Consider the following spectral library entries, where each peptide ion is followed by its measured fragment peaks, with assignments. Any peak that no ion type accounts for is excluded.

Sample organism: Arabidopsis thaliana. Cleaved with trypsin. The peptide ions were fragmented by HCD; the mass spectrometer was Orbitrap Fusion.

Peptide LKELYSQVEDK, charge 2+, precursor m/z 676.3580
101.071=3 (immonium Q)
129.102=100 (y1-H2O)
130.086=4 (y1-NH3)
136.075=5 (immonium Y)
147.112=8 (y1)
216.097=5 (SQ internal)
225.159=4 (b2-NH3)
240.133=4 (KE-H2O internal)
242.186=21 (b2)
258.145=3 (KE internal)
262.140=14 (y2)
353.218=6 (b3-H2O)
371.229=24 (b3)
373.172=7 (y3-H2O)
379.160=3 (YSQ internal)
391.181=7 (y3)
406.198=3 (ELY internal)
484.312=4 (b4)
490.251=12 (y4)
534.290=4 (KELY internal)
611.297=5 (y10-NH3²⁺)
618.304=4 (y5)
619.817=33 (y10²⁺)
647.367=3 (b5)
667.344=3 (precursor-H2O²⁺)
705.341=30 (y6)
862.456=3 (b7)
868.402=44 (y7)
961.524=3 (b8)
981.488=37 (y8)
1092.517=9 (y9-H2O)
1110.528=70 (y9)
Confidence in the match: 0.99

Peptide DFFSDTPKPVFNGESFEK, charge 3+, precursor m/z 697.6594
120.080=58 (immonium F)
129.102=18 (y1-H2O)
130.086=3 (y1-NH3)
147.112=5 (y1)
226.155=39 (PK internal)
235.107=100 (a2)
258.146=5 (y2-H2O)
263.102=27 (b2)
276.156=5 (y2)
304.115=3 (SDT internal)
327.202=3 (TPK internal)
350.136=3 (FSD internal)
410.171=4 (b3)
422.276=3 (PKPV internal)
423.223=3 (y3)
451.183=3 (FSDT internal)
510.255=8 (y4)
577.279=4 (y10²⁺)
641.328=4 (y11²⁺)
689.853=7 (y12²⁺)
740.375=7 (y13²⁺)
740.877=8 (y13²⁺+i)
788.889=2 (y14-H2O²⁺)
789.383=5 (y14-NH3²⁺)
810.362=10 (y7)
832.400=5 (y15-H2O²⁺)
832.899=7 (y15-NH3²⁺)
841.406=17 (y15²⁺)
841.906=24 (y15²⁺+i)
905.932=4 (y16-H2O²⁺)
906.432=7 (y16-NH3²⁺)
914.939=19 (y16²⁺)
915.440=33 (y16²⁺+i)
957.428=11 (y8)
1056.500=3 (y9)
1135.546=4 (y10-H2O)
1136.527=5 (y10-NH3)
1153.548=42 (y10)
1378.693=6 (y12)
1379.689=6 (y12+i)
Confidence in the match: 0.99

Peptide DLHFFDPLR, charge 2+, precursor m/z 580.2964
86.096=8 (immonium L/I)
110.071=46 (immonium H)
120.080=49 (immonium F)
175.119=33 (y1)
201.123=15 (a2)
257.139=10 (HF-CO internal)
285.136=12 (HF internal)
348.167=14 (b3-H2O)
366.178=46 (b3)
385.257=100 (y3)
466.244=44 (y7²⁺)
547.231=11 (HFFD internal)
647.352=31 (y5)
775.343=25 (b6)
794.422=64 (y6)
Confidence in the match: 0.98

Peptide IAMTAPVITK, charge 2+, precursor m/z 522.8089
86.096=100 (immonium L/I)
104.052=25 (immonium M)
129.102=3 (y1-H2O)
147.113=4 (y1)
157.133=60 (a2)
169.132=5 (PV-CO internal)
175.089=6 (AM-CO internal)
185.128=64 (b2)
197.128=11 (PV internal)
203.084=5 (AM internal)
205.100=8 (MT-CO internal)
215.083=2 (MT-H2O internal)
233.095=8 (MT internal)
248.160=8 (y2)
268.165=5 (APV internal)
279.186=4 (y5²⁺)
286.122=7 (AMT-H2O internal)
304.131=4 (AMT internal)
310.212=9 (PVI internal)
316.168=3 (b3)
361.244=15 (y3)
369.214=6 (TAPV internal)
381.250=6 (APVI internal)
411.261=6 (PVIT internal)
421.744=5 (y8-H2O²⁺)
430.744=5 (y8²⁺)
457.258=7 (y9-H2O²⁺)
557.366=56 (y5)
628.402=35 (y6)
729.450=59 (y7)
842.487=8 (y8-H2O)
860.489=72 (y8)
913.519=4 (y9-H2O)
931.526=44 (y9)
Confidence in the match: 0.99

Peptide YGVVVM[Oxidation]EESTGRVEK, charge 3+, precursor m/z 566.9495
136.076=100 (immonium Y)
171.150=15 (VV-CO internal)
199.143=20 (VV internal)
221.091=52 (b2)
256.166=20 (GVV internal)
320.159=30 (b3)
559.277=26 (y10-CH4SO²⁺)
591.276=57 (y10²⁺)
608.813=41 (y11-CH4SO²⁺)
640.812=51 (y11²⁺)
658.347=21 (y12-CH4SO²⁺)
689.400=20 (y6)
690.346=65 (y12²⁺)
736.392=24 (y14-CH4SO²⁺)
739.885=26 (y13²⁺)
768.388=45 (y14²⁺)
776.428=44 (y7)
1034.516=37 (y9)
1181.537=17 (y10)
Confidence in the match: 0.99